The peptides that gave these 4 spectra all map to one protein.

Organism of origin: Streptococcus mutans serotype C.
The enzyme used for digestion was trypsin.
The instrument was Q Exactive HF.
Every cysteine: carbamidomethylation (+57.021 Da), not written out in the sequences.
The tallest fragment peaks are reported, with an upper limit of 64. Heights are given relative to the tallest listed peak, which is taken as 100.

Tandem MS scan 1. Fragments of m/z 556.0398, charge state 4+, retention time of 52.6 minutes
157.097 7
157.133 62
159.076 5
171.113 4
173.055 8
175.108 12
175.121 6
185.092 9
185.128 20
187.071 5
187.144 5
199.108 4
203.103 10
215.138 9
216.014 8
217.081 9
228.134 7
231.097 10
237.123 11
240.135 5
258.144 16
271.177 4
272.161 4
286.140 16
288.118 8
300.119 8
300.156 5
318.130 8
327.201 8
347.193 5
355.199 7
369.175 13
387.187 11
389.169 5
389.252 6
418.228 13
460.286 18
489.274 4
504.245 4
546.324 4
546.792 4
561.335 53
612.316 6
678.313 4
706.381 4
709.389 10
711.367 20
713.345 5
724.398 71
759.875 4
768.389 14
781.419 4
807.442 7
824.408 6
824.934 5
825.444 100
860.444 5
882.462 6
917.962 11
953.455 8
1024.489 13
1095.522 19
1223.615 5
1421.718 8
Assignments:
m/z 347.193: y3+ +AEK
m/z 418.228: y4+ +A
m/z 546.324: y5+ +K
m/z 709.389: y6+ +Y
m/z 355.199: y6++
m/z 824.408: y7+ +D
m/z 953.455: y8+ +E
m/z 1024.489: y9+ +A
m/z 1095.522: y10+ +A
m/z 1223.615: y11+ +K
m/z 612.316: y11++
m/z 1421.718: y13+ +PT
m/z 711.367: y13++
m/z 768.389: y14++ +N
m/z 824.934: y15++ +L
m/z 860.444: y16++ +A
m/z 917.962: y17++ +D
m/z 185.128: b2+ +AI
m/z 258.144: y2-H2O+
m/z 504.245: y9-NH3++
m/z 759.875: y14-NH3++
m/z 157.133: a2+
m/z 271.177: int KAA
m/z 288.118: int TDA
m/z 300.119: int TTD-H2O
m/z 300.156: int DAL
m/z 318.130: int TTD
m/z 327.201: int PTK
m/z 389.169: int TTDA
Sequences that fit:
1. AITTDALNPTKAAEDYKAAEK, probability 99%
Probable second peptide in the scan: DGLTYTATLR (2+), giving b2+ 173.055, y1+ 175.121, b3+ 286.140, b4+ 387.187, y3+ 389.252, y4+ 460.286, y5+ 561.335, y6+ 724.398, y7+ 825.444

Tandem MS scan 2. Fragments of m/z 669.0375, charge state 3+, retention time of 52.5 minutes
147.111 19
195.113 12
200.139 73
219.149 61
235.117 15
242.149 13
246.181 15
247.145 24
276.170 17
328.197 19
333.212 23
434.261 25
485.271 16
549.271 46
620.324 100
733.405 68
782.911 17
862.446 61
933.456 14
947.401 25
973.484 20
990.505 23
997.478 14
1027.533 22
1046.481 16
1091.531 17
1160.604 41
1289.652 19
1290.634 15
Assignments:
m/z 147.111: y1+ +K
m/z 246.181: y2+ +V
m/z 333.212: y3+ +S
m/z 434.261: y4+ +T
m/z 620.324: y6+ +GE
m/z 733.405: y7+ +I
m/z 862.446: y8+ +E
m/z 990.505: y9+ +Q
m/z 1160.604: y11+ +GL
m/z 1289.652: y12+ +E
m/z 782.911: y14++ +FK
m/z 200.139: b2+ +AK
m/z 328.197: b3+ +Q
m/z 973.484: y9-NH3+
m/z 242.149: int QL
m/z 276.170: int FK
Sequences that fit:
1. AKQLFKEGLQEIGETSVK, probability 99%

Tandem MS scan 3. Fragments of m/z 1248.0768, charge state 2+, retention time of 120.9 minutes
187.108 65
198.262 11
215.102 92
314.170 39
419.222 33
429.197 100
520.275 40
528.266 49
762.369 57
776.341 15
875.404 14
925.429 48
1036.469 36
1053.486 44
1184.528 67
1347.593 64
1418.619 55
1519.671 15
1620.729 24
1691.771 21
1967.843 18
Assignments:
m/z 419.222: y4+
m/z 520.275: y5+ +T
m/z 762.369: y7+ +NQ
m/z 925.429: y8+ +Y
m/z 1053.486: y9+ +Q
m/z 1184.528: y10+ +M
m/z 1347.593: y11+ +Y
m/z 1418.619: y12+ +A
m/z 1519.671: y13+ +T
m/z 1620.729: y14+ +T
m/z 1691.771: y15+ +A
m/z 1967.843: y17+ +FE
m/z 215.102: b2+ +DV
m/z 314.170: b3+ +V
m/z 429.197: b4+ +D
m/z 528.266: b5+ +V
m/z 875.404: b8+ +FEA
m/z 1036.469: y9-NH3+
m/z 187.108: a2+
Sequences that fit:
1. DVVDVFEATTAYMQYNQTGTNK, probability 99%

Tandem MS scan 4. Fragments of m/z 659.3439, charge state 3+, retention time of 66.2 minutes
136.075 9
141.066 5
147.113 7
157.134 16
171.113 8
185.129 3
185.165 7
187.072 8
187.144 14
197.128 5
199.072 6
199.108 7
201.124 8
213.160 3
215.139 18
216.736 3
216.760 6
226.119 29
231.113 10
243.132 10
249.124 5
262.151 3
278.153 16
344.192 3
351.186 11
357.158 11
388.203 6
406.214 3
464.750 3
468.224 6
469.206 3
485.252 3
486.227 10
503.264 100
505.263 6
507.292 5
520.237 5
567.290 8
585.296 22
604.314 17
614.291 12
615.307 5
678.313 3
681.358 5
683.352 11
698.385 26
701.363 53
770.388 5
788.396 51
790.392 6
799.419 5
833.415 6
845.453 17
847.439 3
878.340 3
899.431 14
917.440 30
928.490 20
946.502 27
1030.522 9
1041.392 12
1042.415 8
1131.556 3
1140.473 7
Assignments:
m/z 147.113: y1+ +K
m/z 278.153: y2+ +M
m/z 406.214: y3+ +Q
m/z 503.264: y4+ +P
m/z 604.314: y5+ +T
m/z 701.363: y6+ +P
m/z 351.186: y6++
m/z 788.396: y7+ +S
m/z 917.440: y8+ +E
m/z 1030.522: y9+ +L
m/z 1131.556: y10+ +T
m/z 187.072: b2+ +AD
m/z 486.227: b5+ +GNK
m/z 585.296: b6+ +V
m/z 698.385: b7+ +I
m/z 845.453: b8+ +F
m/z 946.502: b9+ +T
m/z 388.203: y3-H2O+
m/z 485.252: y4-H2O+
m/z 683.352: y6-H2O+
m/z 770.388: y7-H2O+
m/z 899.431: y8-H2O+
m/z 468.224: b5-H2O+
m/z 469.206: b5-NH3+
m/z 567.290: b6-H2O+
m/z 681.358: b7-NH3+
m/z 928.490: b9-H2O+
m/z 464.750: b9-H2O++
m/z 171.113: int PT-CO
m/z 185.165: int VI-CO
m/z 187.144: int TL-CO
m/z 197.128: int TL-H2O
m/z 199.108: int PT
m/z 213.160: int VI
m/z 215.139: int TL
m/z 226.119: int PQ
m/z 231.113: int FT-H2O
m/z 243.132: int LE
m/z 249.124: int FT
m/z 357.158: int PQM
Sequences that fit:
1. ADGNKVIFTLESPTPQMK, probability 99%

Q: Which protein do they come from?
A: Peptide ABC transporter substrate-binding protein (IGS65_006550, A0AAX1K1D8).

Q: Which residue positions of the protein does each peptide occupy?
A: ADGNKVIFTLESPTPQMK (165-182), DVVDVFEATTAYMQYNQTGTNK (289-310), AKQLFKEGLQEIGETSVK (373-390), AITTDALNPTKAAEDYKAAEK (485-505).

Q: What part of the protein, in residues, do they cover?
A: The peptides include 79 of the 549 residues of the protein (14%).